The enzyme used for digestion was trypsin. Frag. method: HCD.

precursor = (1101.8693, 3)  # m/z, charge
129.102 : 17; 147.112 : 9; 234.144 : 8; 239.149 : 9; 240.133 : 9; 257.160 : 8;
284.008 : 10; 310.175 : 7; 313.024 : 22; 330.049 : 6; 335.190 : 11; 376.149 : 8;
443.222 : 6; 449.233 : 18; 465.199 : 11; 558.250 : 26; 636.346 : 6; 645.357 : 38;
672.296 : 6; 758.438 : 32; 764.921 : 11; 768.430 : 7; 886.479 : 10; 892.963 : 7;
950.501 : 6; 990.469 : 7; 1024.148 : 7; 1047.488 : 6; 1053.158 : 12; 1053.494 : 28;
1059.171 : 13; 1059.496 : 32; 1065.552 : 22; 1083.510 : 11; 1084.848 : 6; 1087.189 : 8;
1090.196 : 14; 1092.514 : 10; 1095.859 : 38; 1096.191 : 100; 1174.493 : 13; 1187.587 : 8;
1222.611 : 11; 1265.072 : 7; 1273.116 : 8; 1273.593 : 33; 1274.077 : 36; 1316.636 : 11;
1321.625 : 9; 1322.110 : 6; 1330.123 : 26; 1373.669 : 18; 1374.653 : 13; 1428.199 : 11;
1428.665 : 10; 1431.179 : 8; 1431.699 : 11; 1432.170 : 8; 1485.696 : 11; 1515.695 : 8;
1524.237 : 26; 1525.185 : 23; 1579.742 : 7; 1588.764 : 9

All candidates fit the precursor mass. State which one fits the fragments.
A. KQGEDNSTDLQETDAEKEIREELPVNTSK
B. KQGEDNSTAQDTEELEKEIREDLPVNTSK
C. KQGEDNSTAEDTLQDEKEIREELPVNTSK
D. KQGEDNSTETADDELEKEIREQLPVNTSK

B; KQGEDNSTAQDTEELEKEIREDLPVNTSK. Matched b and y ions by option: 19 for A, 24 for B, 19 for C and 19 for D.

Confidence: 99%
Ion assignments: {"129.102": "y1-H2O", "147.112": "y1", "234.144": "y2", "239.149": "b2-H2O", "240.133": "b2-NH3", "257.160": "b2", "335.190": "y3", "443.222": "b4", "449.233": "y4", "558.250": "b5", "636.346": "y11^2", "645.357": "y6", "672.296": "b6", "758.438": "y7", "764.921": "y13^2", "950.501": "y16^2", "1059.171": "y28^3", "1059.496": "y28^3 13C", "1065.552": "y18^2", "1095.859": "precursor-H2O^3", "1096.191": "precursor-NH3^3", "1174.493": "b11", "1222.611": "y21^2", "1265.072": "b22-NH3^2", "1273.116": "y22^2", "1273.593": "b22^2", "1316.636": "y23^2", "1321.625": "b23-NH3^2", "1330.123": "b23^2", "1373.669": "y24^2", "1428.199": "b25^2", "1431.179": "y25^2", "1515.695": "y27-NH3^2", "1524.237": "y27^2", "1579.742": "y28-NH3^2"}